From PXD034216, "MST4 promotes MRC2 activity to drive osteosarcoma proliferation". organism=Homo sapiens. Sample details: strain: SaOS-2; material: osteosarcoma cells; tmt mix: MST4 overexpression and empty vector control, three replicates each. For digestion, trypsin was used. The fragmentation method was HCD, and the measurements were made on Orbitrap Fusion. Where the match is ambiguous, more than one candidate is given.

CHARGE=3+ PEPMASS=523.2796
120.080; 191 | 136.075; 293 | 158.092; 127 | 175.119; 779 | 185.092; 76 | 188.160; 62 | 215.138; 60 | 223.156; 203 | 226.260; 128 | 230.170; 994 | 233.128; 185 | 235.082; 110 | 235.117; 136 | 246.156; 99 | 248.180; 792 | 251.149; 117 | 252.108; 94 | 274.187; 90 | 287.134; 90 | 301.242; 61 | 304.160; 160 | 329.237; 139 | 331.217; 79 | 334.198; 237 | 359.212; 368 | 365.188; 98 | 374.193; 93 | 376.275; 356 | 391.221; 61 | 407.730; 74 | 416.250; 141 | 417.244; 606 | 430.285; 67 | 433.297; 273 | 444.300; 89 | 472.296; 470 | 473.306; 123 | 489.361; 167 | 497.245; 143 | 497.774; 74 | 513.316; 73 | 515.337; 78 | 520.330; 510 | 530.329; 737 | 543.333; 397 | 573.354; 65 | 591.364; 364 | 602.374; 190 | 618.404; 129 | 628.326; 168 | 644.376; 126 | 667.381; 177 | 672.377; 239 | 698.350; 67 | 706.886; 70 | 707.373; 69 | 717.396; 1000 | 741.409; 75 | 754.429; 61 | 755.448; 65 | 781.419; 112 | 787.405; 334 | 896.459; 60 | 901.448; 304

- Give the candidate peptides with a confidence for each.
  {"(+229.16)-ELAEN(+0.98)NHILER": 0.98}

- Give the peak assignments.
  230.170 = tag ion, 175.119 = y1, 530.329 = y4, 417.244 = y3, 472.296 = b2, 543.333 = b3, 359.212 = b1, 787.405 = b5, 901.448 = b6, 672.377 = b4, 334.198 = y5 2+, 667.381 = y5, 304.160 = y2, 158.092 = y1-NH3, 781.419 = y6, 287.134 = y2-NH3, 444.300 = a2, 331.217 = a1, 515.337 = a3, 391.221 = y6 2+, 896.459 = y7

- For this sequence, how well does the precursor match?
  m/z calculated: 523.2808. Resulting error: -2.2 ppm.

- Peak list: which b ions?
  b1, b2, b3, b4, b5 and b6.

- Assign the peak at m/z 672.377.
  The signal at m/z 672.377 is annotated b4: the first 4 residues (ELAE), charge 1+.